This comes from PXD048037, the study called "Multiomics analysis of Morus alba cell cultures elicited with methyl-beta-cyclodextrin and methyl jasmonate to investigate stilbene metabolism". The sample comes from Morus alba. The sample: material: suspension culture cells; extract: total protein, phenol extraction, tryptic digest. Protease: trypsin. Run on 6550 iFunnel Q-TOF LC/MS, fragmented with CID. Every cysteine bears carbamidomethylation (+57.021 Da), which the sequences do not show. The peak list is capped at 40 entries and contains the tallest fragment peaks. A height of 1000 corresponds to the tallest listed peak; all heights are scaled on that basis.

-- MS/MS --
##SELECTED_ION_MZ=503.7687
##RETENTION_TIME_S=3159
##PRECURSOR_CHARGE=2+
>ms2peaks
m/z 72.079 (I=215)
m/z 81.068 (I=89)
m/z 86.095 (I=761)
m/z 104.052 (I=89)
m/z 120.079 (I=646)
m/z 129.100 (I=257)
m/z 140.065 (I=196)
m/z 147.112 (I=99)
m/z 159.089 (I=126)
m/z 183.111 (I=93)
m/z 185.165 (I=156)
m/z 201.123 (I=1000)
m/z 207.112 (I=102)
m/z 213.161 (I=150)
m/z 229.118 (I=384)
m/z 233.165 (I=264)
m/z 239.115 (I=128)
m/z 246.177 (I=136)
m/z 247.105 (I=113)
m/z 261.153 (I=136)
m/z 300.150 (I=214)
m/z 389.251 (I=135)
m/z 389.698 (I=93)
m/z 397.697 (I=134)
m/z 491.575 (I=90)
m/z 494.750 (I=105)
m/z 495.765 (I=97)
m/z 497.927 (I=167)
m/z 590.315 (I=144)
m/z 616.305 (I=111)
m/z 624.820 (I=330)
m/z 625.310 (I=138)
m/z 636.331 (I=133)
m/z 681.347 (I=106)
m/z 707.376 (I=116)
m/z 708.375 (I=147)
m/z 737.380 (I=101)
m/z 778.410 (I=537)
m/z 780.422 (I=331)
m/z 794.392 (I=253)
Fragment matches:
ion	m/z
y1	147.112
y2	246.177
y5	636.331
y6	707.376
y7	778.410
b2	229.118
b3	300.150
y1-18	129.100
a2	201.123
parent-18^2+	494.750
imm. V	72.079
imm. L/I	86.095
imm. F	120.079
First choice: DLAAQFDVK
Est. probability: 90%
PTMs: none
Molecular formula: C45H71N11O15
Calculated monoisotopic mass: 1005.5131 Da
Error: +9.7 ppm
Share of listed intensity explained: 53%
Bonds covered: 5 of 8
Order taken from the database: D1-L2, Q5-D7